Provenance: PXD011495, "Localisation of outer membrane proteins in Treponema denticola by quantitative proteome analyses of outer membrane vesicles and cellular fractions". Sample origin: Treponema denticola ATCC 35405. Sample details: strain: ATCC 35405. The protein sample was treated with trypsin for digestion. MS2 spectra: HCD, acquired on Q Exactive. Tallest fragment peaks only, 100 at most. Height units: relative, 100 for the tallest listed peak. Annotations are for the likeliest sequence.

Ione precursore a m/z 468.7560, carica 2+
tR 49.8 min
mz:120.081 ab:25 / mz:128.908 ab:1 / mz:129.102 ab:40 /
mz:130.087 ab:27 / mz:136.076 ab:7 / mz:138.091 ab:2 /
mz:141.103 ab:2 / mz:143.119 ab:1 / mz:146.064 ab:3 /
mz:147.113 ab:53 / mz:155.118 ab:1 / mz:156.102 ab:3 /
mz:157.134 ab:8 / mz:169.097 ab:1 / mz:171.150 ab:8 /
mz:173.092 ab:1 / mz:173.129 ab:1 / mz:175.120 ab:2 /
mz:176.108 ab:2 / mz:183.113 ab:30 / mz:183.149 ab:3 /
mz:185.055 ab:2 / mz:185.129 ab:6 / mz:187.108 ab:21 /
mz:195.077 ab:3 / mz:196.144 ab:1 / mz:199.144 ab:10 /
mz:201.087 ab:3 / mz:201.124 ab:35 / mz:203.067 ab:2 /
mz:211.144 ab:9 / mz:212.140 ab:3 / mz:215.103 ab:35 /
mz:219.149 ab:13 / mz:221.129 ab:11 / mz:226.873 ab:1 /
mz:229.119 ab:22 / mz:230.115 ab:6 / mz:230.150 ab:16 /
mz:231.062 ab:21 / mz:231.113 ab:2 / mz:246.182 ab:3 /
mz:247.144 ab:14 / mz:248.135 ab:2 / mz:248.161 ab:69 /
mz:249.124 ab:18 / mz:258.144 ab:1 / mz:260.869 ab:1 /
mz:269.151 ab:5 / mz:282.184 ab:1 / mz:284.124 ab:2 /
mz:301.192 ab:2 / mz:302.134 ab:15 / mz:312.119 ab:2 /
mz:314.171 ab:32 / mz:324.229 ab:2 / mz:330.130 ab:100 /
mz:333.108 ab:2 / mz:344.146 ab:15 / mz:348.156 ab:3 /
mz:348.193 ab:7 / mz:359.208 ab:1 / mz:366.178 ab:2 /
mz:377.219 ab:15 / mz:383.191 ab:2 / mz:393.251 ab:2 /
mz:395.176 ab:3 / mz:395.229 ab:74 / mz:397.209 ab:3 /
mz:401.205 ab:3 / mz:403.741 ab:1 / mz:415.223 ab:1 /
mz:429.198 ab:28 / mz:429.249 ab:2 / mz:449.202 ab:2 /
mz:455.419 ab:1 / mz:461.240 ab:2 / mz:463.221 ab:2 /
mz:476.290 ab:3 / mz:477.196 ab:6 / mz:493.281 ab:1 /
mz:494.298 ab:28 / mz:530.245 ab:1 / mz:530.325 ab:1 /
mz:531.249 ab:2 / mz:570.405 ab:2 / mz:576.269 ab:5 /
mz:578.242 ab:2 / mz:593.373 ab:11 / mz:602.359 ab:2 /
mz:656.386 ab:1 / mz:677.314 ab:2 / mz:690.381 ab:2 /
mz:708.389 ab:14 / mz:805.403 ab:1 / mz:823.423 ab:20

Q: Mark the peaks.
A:
- y1 +K, 147.11
- y2 +T, 248.16
- y3 +F, 395.23
- y4 +V, 494.30
- y6 +DV, 708.39
- y7 +D, 823.42
- b2 +ID, 229.12
- b3 +D, 344.15
- y1-H2O, 129.10
- y1-NH3, 130.09
- y2-H2O, 230.15
- y3-H2O, 377.22
- y4-H2O, 476.29
- y6-H2O, 690.38
- y7-H2O, 805.40
- a2, 201.12
- int. VV-CO, 171.15
- int. DV-CO, 187.11
- int. VV, 199.14
- int. DD-CO, 203.07
- int. DV, 215.10
- int. VF-CO, 219.15
- int. FT-CO, 221.13
- int. DD, 231.06
- int. FT-H2O, 231.11
- int. VF, 247.14
- int. FT, 249.12
- int. DVV, 314.17
- int. DDV, 330.13
- int. VFT, 348.19
- int. DDVV, 429.20
- int. DVVF, 461.24
- immonium F, 120.08

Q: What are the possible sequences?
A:
1. IDDVVFTK: very strong, 99%

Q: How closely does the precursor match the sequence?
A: The m/z should be 468.7555 in theory, so the error is +1.1 ppm.

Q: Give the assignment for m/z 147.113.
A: The peak at m/z 147.113 comes from y1, that is, the last residue (K), charge 1+.

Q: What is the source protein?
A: Uncharacterized protein TP-0789 domain-containing protein (TDE_1849, Q73LL3), residues 241 to 248.